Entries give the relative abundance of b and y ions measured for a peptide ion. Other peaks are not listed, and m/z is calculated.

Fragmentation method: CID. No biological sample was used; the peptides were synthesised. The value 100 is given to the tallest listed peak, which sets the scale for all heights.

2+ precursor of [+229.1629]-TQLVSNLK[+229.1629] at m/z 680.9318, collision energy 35
331.218;9 b(1)
376.276;37 y(1)
459.276;14 b(2)
489.360;13 y(2)
515.827;5 y(7) 2+
572.361;21 b(3)
603.403;16 y(3)
671.429;100 b(4)
690.435;24 y(4)
758.461;7 b(5)
789.503;20 y(5)
872.504;15 b(6)
902.587;12 y(6)
985.588;19 b(7)
1030.646;9 y(7)

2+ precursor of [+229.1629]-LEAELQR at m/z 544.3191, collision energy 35
175.119;14 y(1)
303.178;2 y(2)
343.254;14 b(1)
416.262;54 y(3)
472.297;40 b(2)
616.341;31 y(5)
672.377;100 b(4)
745.384;28 y(6)
785.461;36 b(5)
913.519;32 b(6)

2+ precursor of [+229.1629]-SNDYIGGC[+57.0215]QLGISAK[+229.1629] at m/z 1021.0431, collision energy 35
317.202;4 b(1)
376.276;34 y(1)
431.245;4 b(2)
447.313;14 y(2)
473.300;1 y(7) 2+
534.345;45 y(3)
546.272;100 b(3)
647.429;12 y(4)
704.450;36 y(5)
709.335;51 b(4)
748.411;3 y(12) 2+
805.924;4 y(13) 2+
817.534;24 y(6)
822.419;51 b(5)
862.946;3 y(14) 2+
879.441;17 b(6)
936.462;13 b(7)
945.593;13 y(7)
1096.493;13 b(8)
1105.624;14 y(8)
1162.645;21 y(9)
1219.667;81 y(10)
1224.552;21 b(9)
1332.751;20 y(11)
1337.636;26 b(10)
1394.657;17 b(11)
1495.814;71 y(12)
1507.741;21 b(12)
1594.773;12 b(13)
1610.841;3 y(13)
1665.810;13 b(14)
1724.884;4 y(14)

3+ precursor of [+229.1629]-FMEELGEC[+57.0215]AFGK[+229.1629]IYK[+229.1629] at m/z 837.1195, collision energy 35
376.276;42 y(1)
377.239;31 b(1)
505.344;11 y(4) 2+
508.279;14 b(2)
533.855;34 y(5) 2+
539.339;46 y(2)
607.389;31 y(6) 2+
637.322;41 b(3)
642.908;20 y(7) 2+
652.423;38 y(3)
722.923;70 y(8) 2+
766.364;65 b(4)
787.444;27 y(9) 2+
815.955;89 y(10) 2+
872.497;68 y(11) 2+
879.448;45 b(5)
929.468;100 b(12) 2+
936.470;41 b(6)
986.010;54 b(13) 2+
1001.540;34 y(13) 2+
1009.681;8 y(4)
1065.512;55 b(7)
1066.703;85 y(5)
1067.541;97 b(14) 2+
1213.771;14 y(6)
1225.543;5 b(8)
1284.808;4 y(7)
1296.580;12 b(9)
1443.649;8 b(10)
1444.839;11 y(8)
1500.670;5 b(11)
1573.881;1 y(9)
1630.903;3 y(10)
1857.928;1 b(12)

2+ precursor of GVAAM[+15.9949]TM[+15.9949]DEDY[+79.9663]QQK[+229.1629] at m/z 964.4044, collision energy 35
376.276;100 y(1)
446.207;17 b(5)
504.334;64 y(2)
547.254;6 b(6)
617.763;4 y(7) 2+
632.393;72 y(3)
691.281;6 y(8) 2+
694.290;12 b(7)
741.805;8 y(9) 2+
809.317;32 b(8)
815.322;74 y(10) 2+
850.841;21 y(11) 2+
875.423;72 y(4)
935.894;42 y(13) 2+
938.359;60 b(9)
990.450;63 y(5)
1053.386;22 b(10)
1119.492;16 y(6)
1234.519;75 y(7)
1296.416;8 b(11)
1381.554;25 y(8)
1424.475;15 b(12)
1482.602;27 y(9)
1552.533;9 b(13)
1771.712;2 y(12)

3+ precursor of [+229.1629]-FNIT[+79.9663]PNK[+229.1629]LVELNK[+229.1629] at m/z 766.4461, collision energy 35
376.276;4 y(1)
377.239;2 b(1)
472.803;1 y(6) 2+
490.319;1 y(2)
491.282;1 b(2)
603.403;2 y(3)
604.366;2 b(3)
651.431;2 y(7) 2+
677.370;1 b(7) 2+
708.453;4 y(8) 2+
732.445;3 y(4)
733.912;100 b(8) 2+
756.979;28 y(9) 2+
783.446;1 b(9) 2+
831.514;2 y(5)
847.968;2 b(10) 2+
904.028;2 y(11) 2+
904.510;1 b(11) 2+
944.598;2 y(6)
961.531;1 b(12) 2+

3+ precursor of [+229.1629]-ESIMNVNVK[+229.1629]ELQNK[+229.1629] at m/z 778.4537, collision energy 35
359.213;22 b(1)
376.276;38 y(1)
446.245;26 b(2)
490.319;32 y(2)
559.329;30 b(3)
609.385;40 y(6) 2+
618.377;36 y(3)
658.919;22 y(7) 2+
690.369;30 b(4)
715.940;34 y(8) 2+
731.461;52 y(4)
737.429;40 b(9) 2+
765.474;18 y(9) 2+
801.950;50 b(10) 2+
804.412;36 b(5)
822.496;30 y(10) 2+
858.492;54 b(11) 2+
860.504;40 y(5)
888.016;74 y(11) 2+
903.481;28 b(6)
922.521;52 b(12) 2+
944.558;30 y(12) 2+
979.543;80 b(13) 2+
988.074;100 y(13) 2+
1017.524;20 b(7)
1116.592;18 b(8)
1217.762;12 y(6)
1316.830;6 y(7)
1430.873;8 y(8)

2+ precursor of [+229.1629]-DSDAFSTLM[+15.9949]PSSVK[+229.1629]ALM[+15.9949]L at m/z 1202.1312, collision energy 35
345.197;11 b(1)
432.229;4 b(2)
547.256;100 b(3)
618.293;29 b(4)
765.362;58 b(5)
776.438;1 y(12) 2+
820.516;24 y(5)
852.394;47 b(6)
893.488;8 y(14) 2+
919.585;19 y(6)
929.007;5 y(15) 2+
953.441;43 b(7)
971.006;35 b(14) 2+
986.520;18 y(16) 2+
1006.617;66 y(7)
1030.036;8 y(17) 2+
1063.066;97 b(16) 2+
1066.525;95 b(8)
1093.649;14 y(8)
1136.584;53 b(17) 2+
1190.702;73 y(9)
1213.561;53 b(9)
1310.614;4 b(10)
1337.737;35 y(10)
1397.646;9 b(11)
1450.821;11 y(11)
1484.678;6 b(12)
1551.869;10 y(12)
1583.746;11 b(13)
1638.901;19 y(13)
1785.969;4 y(14)
1857.006;29 y(15)

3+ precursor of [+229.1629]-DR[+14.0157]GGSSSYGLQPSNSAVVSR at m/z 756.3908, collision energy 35
345.197;2 b(1)
361.219;2 y(3)
445.730;1 b(7) 2+
458.746;9 y(9) 2+
460.288;3 y(4)
515.314;1 b(2)
527.262;3 b(8) 2+
531.325;3 y(5)
555.773;13 b(9) 2+
612.315;15 b(10) 2+
618.357;4 y(6)
676.344;100 b(11) 2+
716.389;1 b(5)
724.870;3 b(12) 2+
732.400;5 y(7)
768.386;1 b(13) 2+
819.432;6 y(8)
825.408;2 b(14) 2+
890.453;1 b(7)
904.442;1 b(16) 2+
916.485;69 y(9)
953.976;5 b(17) 2+
961.988;3 y(19) 2+
1003.511;2 b(18) 2+
1044.543;7 y(10)
1047.027;2 b(19) 2+
1053.516;3 b(8)
1110.538;5 b(9)
1214.649;1 y(12)
1223.622;8 b(10)
1351.680;7 b(11)

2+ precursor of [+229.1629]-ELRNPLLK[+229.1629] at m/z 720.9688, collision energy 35
359.213;6 b(1)
376.276;21 y(1)
472.297;2 b(2)
476.793;2 b(6) 2+
485.324;2 y(6) 2+
489.360;9 y(2)
533.335;14 b(7) 2+
541.866;100 y(7) 2+
602.444;1 y(3)
628.398;9 b(3)
699.497;37 y(4)
742.441;9 b(4)
813.540;11 y(5)
952.578;4 b(6)
969.641;2 y(6)
1065.662;15 b(7)
1082.725;7 y(7)